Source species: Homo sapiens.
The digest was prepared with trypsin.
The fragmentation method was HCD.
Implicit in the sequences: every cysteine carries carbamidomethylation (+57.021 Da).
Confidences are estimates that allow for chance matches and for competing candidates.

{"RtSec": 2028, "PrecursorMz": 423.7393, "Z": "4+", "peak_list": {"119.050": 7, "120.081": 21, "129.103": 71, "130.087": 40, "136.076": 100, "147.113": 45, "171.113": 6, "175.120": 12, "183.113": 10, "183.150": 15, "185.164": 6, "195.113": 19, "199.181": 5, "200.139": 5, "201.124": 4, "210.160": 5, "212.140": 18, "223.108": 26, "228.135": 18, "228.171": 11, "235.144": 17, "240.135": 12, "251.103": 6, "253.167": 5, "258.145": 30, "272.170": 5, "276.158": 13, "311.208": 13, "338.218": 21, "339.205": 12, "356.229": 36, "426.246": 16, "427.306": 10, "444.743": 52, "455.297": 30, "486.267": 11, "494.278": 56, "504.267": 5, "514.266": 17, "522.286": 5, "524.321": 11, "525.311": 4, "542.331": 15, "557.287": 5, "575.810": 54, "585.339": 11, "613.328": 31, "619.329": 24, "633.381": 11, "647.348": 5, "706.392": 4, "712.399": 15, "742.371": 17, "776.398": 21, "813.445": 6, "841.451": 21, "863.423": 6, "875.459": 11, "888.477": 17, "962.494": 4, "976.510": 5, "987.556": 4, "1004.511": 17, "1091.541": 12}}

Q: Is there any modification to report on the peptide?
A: No modifications to list.

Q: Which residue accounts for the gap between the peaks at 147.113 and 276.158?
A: A difference of 129.045 is observed; it matches glutamate (E), residue mass 129.043.

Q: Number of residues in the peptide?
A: Number of residues: 14.

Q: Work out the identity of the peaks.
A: 147.113: y1 +K; 276.158: y2 +E; 504.267: y4 +EV; 888.477: y7 +IRD; 444.743: y7++; 987.556: y8 +V; 494.278: y8++; 575.810: y9++ +Y; 619.329: y10++ +S; 228.171: b2 +KV; 356.229: b3 +Q; 455.297: b4 +V; 542.331: b5 +S; 129.103: y1-H2O; 130.087: y1-NH3; 258.145: y2-H2O; 210.160: b2-H2O; 338.218: b3-H2O; 339.205: b3-NH3; 524.321: b5-H2O; 427.306: a4; 200.139: internal VQ-CO; 223.108: internal SY-CO; 228.135: internal VQ; 251.103: internal SY; 514.266: internal IRDE; 136.076: immonium Y

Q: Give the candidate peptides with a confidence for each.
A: {"KVQVSYVIRDEVEK": "99%"}

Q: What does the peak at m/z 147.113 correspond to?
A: The peak at m/z 147.113 is y1: the last residue (K), charge 1+.